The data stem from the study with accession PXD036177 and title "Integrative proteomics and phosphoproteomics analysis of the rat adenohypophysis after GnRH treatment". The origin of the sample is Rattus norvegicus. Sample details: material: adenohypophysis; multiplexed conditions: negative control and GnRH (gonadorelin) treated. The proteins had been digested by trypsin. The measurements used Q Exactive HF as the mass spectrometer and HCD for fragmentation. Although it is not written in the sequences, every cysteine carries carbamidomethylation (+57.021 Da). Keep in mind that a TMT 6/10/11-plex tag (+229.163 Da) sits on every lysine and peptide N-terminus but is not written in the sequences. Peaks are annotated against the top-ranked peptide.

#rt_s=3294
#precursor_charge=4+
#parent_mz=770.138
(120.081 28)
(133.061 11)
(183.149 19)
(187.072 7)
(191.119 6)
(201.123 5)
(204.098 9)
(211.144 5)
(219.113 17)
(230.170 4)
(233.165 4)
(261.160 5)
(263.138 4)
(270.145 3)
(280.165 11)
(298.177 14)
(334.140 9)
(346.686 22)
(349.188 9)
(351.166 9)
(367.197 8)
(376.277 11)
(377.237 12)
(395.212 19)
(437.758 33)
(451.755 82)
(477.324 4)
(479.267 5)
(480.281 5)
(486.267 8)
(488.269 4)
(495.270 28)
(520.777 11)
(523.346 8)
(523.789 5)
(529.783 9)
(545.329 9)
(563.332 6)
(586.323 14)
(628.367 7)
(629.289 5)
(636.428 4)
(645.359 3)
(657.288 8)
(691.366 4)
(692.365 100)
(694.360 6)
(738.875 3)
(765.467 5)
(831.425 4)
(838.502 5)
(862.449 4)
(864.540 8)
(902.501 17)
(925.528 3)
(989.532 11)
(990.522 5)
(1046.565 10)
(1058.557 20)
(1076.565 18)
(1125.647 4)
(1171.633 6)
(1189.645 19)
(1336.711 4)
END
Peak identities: 230.17 = tag ion | 376.28 = y1 | 477.32 = y2 | 545.33 = b3-H2O | 563.33 = b3 | 862.45 = b6 | 1046.57 = b8
Best candidate: YGLPDSLAILSEMGEVTEGM[Oxidation]M[Oxidation]DTK, 35% / YGLPDSLAILSEM[Oxidation]GEVTEGMM[Oxidation]DTK, 10% / YGLPDSLAILSEM[Oxidation]GEVTEGM[Oxidation]MDTK, 10%
The doubt is over which residue is modified.
Observed mass: 3076.523 Da